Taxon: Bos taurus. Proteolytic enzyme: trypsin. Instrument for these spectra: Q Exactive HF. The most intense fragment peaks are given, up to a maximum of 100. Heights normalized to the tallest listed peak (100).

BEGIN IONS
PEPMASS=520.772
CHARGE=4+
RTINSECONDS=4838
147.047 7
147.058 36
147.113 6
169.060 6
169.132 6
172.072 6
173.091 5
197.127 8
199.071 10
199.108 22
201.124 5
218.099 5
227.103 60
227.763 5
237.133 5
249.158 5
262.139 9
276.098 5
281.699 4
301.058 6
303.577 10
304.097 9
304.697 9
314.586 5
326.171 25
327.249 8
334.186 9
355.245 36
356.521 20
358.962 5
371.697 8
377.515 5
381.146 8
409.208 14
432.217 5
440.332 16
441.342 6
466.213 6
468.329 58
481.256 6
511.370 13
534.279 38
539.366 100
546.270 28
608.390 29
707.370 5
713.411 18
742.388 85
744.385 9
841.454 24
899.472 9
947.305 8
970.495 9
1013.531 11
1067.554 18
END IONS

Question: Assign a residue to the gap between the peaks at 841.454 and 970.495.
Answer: Gap: 129.041 | Match: glutamate (E) | Residue mass: 129.043

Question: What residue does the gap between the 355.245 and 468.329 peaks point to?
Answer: The step is 113.084; leucine or isoleucine (L/I) has residue mass 113.084 and matches it.

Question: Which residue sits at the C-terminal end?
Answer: Lysine [K].

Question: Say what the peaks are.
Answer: 147.113 is y1, 262.139 is y2, 409.208 is y3, 546.270 is y4, 742.388 is y6, 371.697 is y6^2, 841.454 is y7, 970.495 is y8, 1067.554 is y9, 534.279 is y9^2, 356.521 is y9^3, 355.245 is b3, 468.329 is b4, 539.366 is b5, 713.411 is b6, 899.472 is b8, 1013.531 is b9, 327.249 is a3, 440.332 is a4, 511.370 is a5, 169.132 is internal VP-CO, 172.072 is internal GN, 197.127 is internal VP, 199.108 is internal PE-CO, 227.103 is internal PE, 237.133 is internal VH, 276.098 is internal C[+71.0371]E-CO, 304.097 is internal C[+71.0371]E, 326.171 is internal PEV, 334.186 is internal PVH, 481.256 is internal PVHF

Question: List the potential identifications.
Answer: RVVIAC[+71.0371]EGNPEVPVHFDK
Probability: 99%

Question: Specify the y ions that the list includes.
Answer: y1, y2, y3, y4, y6, y7, y8 and y9.